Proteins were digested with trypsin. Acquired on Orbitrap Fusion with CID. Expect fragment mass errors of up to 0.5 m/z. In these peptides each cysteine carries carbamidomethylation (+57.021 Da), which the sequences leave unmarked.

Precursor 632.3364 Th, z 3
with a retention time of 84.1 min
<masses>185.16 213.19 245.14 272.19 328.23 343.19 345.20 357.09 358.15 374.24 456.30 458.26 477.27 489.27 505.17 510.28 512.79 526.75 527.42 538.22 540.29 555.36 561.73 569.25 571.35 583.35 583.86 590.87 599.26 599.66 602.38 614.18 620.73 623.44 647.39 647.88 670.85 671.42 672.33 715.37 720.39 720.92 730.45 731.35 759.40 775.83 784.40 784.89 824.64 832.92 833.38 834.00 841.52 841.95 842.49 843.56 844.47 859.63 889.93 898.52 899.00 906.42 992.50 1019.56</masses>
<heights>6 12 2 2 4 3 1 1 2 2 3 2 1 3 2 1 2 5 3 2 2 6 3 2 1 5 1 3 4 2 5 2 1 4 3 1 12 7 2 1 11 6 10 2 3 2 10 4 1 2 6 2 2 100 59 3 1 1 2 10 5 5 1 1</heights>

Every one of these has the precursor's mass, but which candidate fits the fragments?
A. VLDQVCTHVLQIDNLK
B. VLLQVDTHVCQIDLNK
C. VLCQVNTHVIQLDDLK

The answer is VLDQVCTHVLQIDNLK, option A.

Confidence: almost certain, 99%
Ions assigned:
mz,ion
185.16,a2
213.19,b2
328.23,b3
374.24,y3
456.30,b4
489.27,y4
526.75,b9++
555.36,b5
583.35,b10++
590.87,y10++
602.38,y5
647.39,b11++
670.85,y11++
720.39,y12++
730.45,y6
731.35,y6 isotope
784.40,y13++
841.95,y14++
898.52,y15++